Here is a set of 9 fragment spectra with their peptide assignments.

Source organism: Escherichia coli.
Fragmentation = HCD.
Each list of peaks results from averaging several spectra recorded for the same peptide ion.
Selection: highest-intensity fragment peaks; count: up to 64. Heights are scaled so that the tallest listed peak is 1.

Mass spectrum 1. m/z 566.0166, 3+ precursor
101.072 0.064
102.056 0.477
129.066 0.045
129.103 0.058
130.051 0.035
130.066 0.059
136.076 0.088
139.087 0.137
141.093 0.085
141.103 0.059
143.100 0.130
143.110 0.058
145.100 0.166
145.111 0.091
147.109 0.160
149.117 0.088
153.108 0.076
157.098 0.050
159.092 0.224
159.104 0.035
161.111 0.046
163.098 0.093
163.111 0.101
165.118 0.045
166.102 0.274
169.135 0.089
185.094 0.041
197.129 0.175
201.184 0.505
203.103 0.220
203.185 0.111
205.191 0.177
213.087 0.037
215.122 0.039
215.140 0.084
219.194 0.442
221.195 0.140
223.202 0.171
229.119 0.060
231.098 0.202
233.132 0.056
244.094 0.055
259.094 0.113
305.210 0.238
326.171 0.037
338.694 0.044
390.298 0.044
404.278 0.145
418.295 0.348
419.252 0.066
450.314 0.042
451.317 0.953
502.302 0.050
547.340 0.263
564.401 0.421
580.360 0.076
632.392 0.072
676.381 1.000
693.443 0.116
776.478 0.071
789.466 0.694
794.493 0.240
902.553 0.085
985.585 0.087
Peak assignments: imm(E) (102.056), int IT-H2O (197.129), int TE-CO (203.103), int TE-H2O (213.087), int IT (215.140), int TE (231.098), int EE (259.094), intact tag (305.210), a1 (390.298), b1 (418.295), y1 (451.317), b2 (547.340), y2 (564.401), b3 (676.381), y3 (693.443), y4-H2O (776.478), b4 (789.466), y4 (794.493), b5 (902.553), b6-H2O (985.585)
ID: [+304.2054]-IEELITELK[+304.2054]
Conf.: near certain
Close rivals: nothing close
Mods: an iTRAQ 8-plex tag on the N-terminus and an iTRAQ 8-plex tag on K9; Molecular formula: C63[13C]14H134N16[15N]2O23; Bond coverage: 8 of 8; Protein's organism: Escherichia coli

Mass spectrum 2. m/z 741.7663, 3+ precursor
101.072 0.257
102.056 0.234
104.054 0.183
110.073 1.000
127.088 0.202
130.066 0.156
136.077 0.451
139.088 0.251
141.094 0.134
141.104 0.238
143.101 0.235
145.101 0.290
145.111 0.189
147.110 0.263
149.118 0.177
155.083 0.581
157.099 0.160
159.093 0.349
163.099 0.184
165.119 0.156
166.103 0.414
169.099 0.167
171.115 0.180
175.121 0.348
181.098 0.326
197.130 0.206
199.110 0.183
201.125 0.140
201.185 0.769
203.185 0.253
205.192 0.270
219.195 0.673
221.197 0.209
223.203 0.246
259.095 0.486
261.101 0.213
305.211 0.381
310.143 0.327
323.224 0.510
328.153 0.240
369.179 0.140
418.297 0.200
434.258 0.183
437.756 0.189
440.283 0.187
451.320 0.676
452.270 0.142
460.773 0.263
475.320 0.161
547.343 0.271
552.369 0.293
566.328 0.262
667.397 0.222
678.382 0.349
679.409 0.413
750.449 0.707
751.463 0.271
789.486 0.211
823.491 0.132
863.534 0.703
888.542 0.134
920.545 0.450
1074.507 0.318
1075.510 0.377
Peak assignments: imm(E) (102.056), intact tag (305.211), int PTE-H2O (310.143), int PTE (328.153), int PGVD (369.179), y1 (451.320), y6^2+ (460.773), y2 (552.369), b2 (566.328), y3 (667.397), b3 (679.409), b4 (750.449), b4 isotope (751.463), y5 (823.491), b5 (863.534), y6 (920.545)
ID: [+304.2054]-FNLAIPTELPGVDTK[+304.2054]
Conf.: near certain
Close rivals: nothing close
Mods: an iTRAQ 8-plex tag on the N-terminus and an iTRAQ 8-plex tag on K15; Molecular formula: C88[13C]14H167N23[15N]2O29; Bond coverage: 9 of 14; Protein's organism: Escherichia coli

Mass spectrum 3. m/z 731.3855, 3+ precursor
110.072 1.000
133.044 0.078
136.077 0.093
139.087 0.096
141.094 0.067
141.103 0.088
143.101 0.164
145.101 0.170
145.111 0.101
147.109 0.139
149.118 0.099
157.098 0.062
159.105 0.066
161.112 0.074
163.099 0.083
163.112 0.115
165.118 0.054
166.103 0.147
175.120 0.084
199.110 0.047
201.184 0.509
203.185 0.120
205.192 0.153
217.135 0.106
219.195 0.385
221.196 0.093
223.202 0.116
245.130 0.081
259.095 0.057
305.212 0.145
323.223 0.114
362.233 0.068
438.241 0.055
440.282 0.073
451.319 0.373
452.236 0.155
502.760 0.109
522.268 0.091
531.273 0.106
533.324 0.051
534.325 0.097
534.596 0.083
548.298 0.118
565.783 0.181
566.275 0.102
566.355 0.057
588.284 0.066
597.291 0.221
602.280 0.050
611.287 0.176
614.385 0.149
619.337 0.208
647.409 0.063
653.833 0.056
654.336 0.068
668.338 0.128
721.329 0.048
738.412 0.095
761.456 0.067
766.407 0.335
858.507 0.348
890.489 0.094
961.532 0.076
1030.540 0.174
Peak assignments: imm(H) (110.072), imm(C(cam)) (133.044), imm(Y) (136.077), intact tag (305.212), b1 (362.233), y1 (451.319), b6^2+ (452.236), b7^2+ (502.760), b8-H2O^2+ (522.268), b8^2+ (531.273), b3 (548.298), b9-H2O^2+ (602.280), b9^2+ (611.287), y2 (614.385), b4 (619.337), a5 (738.412), y3 (761.456), b5 (766.407), y4 (858.507)
ID: [+304.2054]-GGEAFHTGC[+57.0215]IPFYK[+304.2054]
Conf.: near certain
Close rivals: nothing close
Mods: an iTRAQ 8-plex tag on the N-terminus, carbamidomethylation on C9 and an iTRAQ 8-plex tag on K14; Molecular formula: C87[13C]14H150N24[15N]2O26S; Bond coverage: 12 of 13; Protein's organism: Escherichia coli

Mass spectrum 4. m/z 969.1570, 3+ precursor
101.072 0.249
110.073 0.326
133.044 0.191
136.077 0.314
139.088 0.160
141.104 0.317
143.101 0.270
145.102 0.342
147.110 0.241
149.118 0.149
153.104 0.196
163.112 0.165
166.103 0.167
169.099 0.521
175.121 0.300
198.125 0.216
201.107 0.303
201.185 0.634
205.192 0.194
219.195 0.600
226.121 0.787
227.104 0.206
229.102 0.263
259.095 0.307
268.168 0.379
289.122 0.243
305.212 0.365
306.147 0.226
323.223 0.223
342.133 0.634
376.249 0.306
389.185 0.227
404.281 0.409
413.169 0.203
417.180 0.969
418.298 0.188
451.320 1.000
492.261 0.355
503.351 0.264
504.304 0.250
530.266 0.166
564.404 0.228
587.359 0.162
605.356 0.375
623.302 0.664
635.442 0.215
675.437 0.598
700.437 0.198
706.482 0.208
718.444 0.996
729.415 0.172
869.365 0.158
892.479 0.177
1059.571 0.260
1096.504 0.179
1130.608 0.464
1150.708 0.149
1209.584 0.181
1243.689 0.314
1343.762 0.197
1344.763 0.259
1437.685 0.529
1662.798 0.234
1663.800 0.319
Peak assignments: imm(Q) (101.072), imm(Y) (136.077), y1 (175.121), intact tag (305.212), int PED (342.133), b1 (376.249), int PEDA (413.169), y4 (492.261), b2 (504.304), b3-H2O (587.359), b3 (605.356), y5 (623.302), b4-H2O (700.437), b4 (718.444), y7 (869.365), b7 (1059.571), y9 (1096.504), b8 (1130.608), y10 (1209.584), b9 (1243.689), y12 (1437.685), y14 (1662.798), y14 isotope (1663.800)
ID: [+304.2054]-AQTLPEDALPQPMLNLMDMPGYR
Conf.: near certain
Close rivals: nothing close
Mods: an iTRAQ 8-plex tag on the N-terminus; Molecular formula: C120[13C]7H205N32[15N]O38S3; Bond coverage: 14 of 22; Protein's organism: Escherichia coli

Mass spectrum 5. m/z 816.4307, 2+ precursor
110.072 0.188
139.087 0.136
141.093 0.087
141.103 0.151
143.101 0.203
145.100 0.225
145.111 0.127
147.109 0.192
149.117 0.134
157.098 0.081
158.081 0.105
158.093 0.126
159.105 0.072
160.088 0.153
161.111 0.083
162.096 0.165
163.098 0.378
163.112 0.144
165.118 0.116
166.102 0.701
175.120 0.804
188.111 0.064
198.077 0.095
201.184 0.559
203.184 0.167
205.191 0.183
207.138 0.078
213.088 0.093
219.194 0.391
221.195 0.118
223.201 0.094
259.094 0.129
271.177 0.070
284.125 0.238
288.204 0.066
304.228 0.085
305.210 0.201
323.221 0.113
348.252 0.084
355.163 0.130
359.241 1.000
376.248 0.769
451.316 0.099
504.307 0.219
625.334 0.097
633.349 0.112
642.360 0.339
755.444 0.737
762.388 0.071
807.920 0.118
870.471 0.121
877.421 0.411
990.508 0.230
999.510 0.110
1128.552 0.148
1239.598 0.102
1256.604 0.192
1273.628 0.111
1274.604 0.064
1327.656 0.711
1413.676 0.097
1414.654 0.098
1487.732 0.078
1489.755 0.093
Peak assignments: y1-NH3 (158.093), y1 (175.120), int EE (259.094), y2-NH3 (271.177), int PAD (284.125), y2 (288.204), intact tag (305.210), a1 (348.252), int PADA (355.163), y3 (359.241), b1 (376.248), b2 (504.307), y6-NH3 (625.334), b3 (633.349), y6 (642.360), y7 (755.444), b4 (762.388), precursor-NH3^2+ (807.920), y8 (870.471), b5 (877.421), b6 (990.508), y9 (999.510), y10 (1128.552), y11-NH3 (1239.598), y11 (1256.604), b9 (1273.628)
ID: [+304.2054]-AQEEDLPADALR
Conf.: near certain
Close rivals: nothing close
Mods: an iTRAQ 8-plex tag on the N-terminus; Molecular formula: C62[13C]7H114N19[15N]O25; Bond coverage: 9 of 11; Protein's organism: Escherichia coli

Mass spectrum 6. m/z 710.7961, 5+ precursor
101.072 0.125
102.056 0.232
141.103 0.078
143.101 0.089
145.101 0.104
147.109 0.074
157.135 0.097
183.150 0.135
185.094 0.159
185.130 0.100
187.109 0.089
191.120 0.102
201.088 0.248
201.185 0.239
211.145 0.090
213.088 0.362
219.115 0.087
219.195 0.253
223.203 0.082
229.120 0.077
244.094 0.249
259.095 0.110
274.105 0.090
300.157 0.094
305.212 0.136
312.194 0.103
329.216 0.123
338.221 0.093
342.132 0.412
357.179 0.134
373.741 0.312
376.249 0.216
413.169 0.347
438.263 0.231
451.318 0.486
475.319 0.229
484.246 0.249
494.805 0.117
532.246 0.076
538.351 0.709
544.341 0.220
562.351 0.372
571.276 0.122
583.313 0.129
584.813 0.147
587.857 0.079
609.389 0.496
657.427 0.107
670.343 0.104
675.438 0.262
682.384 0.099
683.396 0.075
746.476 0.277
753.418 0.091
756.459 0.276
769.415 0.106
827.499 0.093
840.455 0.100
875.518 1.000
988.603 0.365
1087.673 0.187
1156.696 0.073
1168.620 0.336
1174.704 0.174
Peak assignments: imm(Q) (101.072), imm(E) (102.056), int IA-CO (157.135), int PI-CO (183.150), int SP (185.094), int IA (185.130), int VS (187.109), int AF-CO (191.120), int AE (201.088), int PI (211.145), int PD (213.088), int AF (219.115), int LD (229.120), int DQ (244.094), int TGD (274.105), int ALD (300.157), intact tag (305.212), int PIT (312.194), int PDE (342.132), int LDQ (357.179), b1 (376.249), int PDEA (413.169), y1 (451.318), b2 (475.319), int PITGD (484.246), y2 (538.351), b3-H2O (544.341), b3 (562.351), int PITGDV (583.313), y8^2+ (584.813), y3 (609.389), b4-H2O (657.427), b4 (675.438), b5 (746.476), y4 (756.459), y5 (827.499), b6 (875.518), b7 (988.603), b8 (1087.673), b9-H2O (1156.696), y8 (1168.620), b9 (1174.704)
ID: [+304.2054]-AVSIAELVSPITGDVVALDQVPDEAFASK[+304.2054]
Conf.: near certain
Close rivals: nothing close
Mods: an iTRAQ 8-plex tag on the N-terminus and an iTRAQ 8-plex tag on K29; Molecular formula: C145[13C]14H261N37[15N]2O51; Bond coverage: 15 of 28; Protein's organism: Escherichia coli

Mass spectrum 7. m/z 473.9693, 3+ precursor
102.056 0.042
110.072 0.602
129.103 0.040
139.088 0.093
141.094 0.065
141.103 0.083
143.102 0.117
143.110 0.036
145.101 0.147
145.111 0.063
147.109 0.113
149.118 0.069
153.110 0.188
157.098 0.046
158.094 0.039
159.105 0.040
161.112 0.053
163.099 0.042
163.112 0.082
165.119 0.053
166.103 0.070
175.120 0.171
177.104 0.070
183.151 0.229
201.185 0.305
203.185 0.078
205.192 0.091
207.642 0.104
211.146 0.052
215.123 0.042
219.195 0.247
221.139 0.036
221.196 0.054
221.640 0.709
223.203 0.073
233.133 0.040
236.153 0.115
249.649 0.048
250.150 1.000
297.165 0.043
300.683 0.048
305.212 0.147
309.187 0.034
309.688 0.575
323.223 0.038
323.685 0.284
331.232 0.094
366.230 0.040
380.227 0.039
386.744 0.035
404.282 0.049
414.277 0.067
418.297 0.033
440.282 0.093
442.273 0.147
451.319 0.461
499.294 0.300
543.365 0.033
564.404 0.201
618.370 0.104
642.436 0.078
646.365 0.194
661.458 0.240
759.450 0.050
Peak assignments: imm(H) (110.072), int LP-CO (183.151), int LP (211.146), b1^2+ (221.640), b2^2+ (250.150), intact tag (305.212), b3^2+ (323.685), y3^2+ (331.232), b4^2+ (380.227), a1 (414.277), b1 (442.273), y1 (451.319), b2 (499.294), y2 (564.404), a3 (618.370), b3 (646.365), y3 (661.458), b4 (759.450)
ID: [+304.2054]-HGFLPLK[+304.2054]
Conf.: near certain
Close rivals: nothing close
Mods: an iTRAQ 8-plex tag on the N-terminus and an iTRAQ 8-plex tag on K7; Molecular formula: C54[13C]14H110N16[15N]2O14; Bond coverage: 6 of 6; Protein's organism: Escherichia coli

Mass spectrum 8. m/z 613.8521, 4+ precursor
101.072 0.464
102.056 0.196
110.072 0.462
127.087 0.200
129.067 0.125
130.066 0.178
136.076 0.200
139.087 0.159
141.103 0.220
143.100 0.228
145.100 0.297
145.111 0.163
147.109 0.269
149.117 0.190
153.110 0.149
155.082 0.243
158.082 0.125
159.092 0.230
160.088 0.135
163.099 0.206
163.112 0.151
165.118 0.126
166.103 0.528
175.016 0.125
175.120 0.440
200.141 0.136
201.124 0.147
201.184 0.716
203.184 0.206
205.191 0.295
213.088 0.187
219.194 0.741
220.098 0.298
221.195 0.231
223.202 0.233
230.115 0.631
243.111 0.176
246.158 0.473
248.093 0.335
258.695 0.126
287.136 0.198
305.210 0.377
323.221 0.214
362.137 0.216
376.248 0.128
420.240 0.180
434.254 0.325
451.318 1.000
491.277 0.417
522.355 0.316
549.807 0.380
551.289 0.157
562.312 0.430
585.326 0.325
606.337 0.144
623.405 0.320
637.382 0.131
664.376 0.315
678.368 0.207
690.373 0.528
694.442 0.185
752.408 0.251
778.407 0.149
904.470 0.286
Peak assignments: imm(Q) (101.072), imm(E) (102.056), int TAN (287.136), intact tag (305.210), b1 (434.254), y1 (451.318), b2 (491.277), y2 (522.355), b3 (562.312), y3 (623.405), b4 (690.373), y4 (694.442), b6 (904.470)
ID: [+304.2054]-EGAQVDLTANQLTLATAK[+304.2054]
Conf.: near certain
Close rivals: nothing close
Mods: an iTRAQ 8-plex tag on the N-terminus and an iTRAQ 8-plex tag on K18; Molecular formula: C92[13C]14H182N28[15N]2O35; Bond coverage: 9 of 17; Protein's organism: Escherichia coli

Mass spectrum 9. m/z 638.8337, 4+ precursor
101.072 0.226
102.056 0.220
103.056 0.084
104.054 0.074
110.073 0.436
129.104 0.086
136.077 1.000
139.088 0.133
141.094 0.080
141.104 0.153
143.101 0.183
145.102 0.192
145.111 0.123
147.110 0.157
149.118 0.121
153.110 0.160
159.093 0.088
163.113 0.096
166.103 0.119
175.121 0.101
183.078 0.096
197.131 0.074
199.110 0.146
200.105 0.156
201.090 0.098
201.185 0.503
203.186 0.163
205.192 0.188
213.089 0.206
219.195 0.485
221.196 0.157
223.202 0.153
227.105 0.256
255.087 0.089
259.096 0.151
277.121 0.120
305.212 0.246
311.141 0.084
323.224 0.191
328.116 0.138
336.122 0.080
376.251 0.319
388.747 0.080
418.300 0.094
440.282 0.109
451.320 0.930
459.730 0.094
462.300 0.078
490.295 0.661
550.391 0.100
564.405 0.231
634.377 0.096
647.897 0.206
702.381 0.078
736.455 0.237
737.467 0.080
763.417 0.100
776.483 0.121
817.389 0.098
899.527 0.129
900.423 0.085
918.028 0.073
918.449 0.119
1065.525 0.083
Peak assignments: imm(Q) (101.072), imm(E) (102.056), imm(Y) (136.077), intact tag (305.212), int PDD (328.116), int YGD (336.122), b1 (376.251), y1 (451.320), a2 (462.300), b2 (490.295), y2 (564.405), b4 (702.381), y4 (736.455), y4 isotope (737.467), b5 (817.389), y5 (899.527), b6 (918.449), b7 (1065.525)
ID: [+304.2054]-ANPDDTFEAQLFYGDLK[+304.2054]
Conf.: near certain
Close rivals: nothing close
Mods: an iTRAQ 8-plex tag on the N-terminus and an iTRAQ 8-plex tag on K17; Molecular formula: C102[13C]14H174N26[15N]2O36; Bond coverage: 10 of 16; Protein's organism: Escherichia coli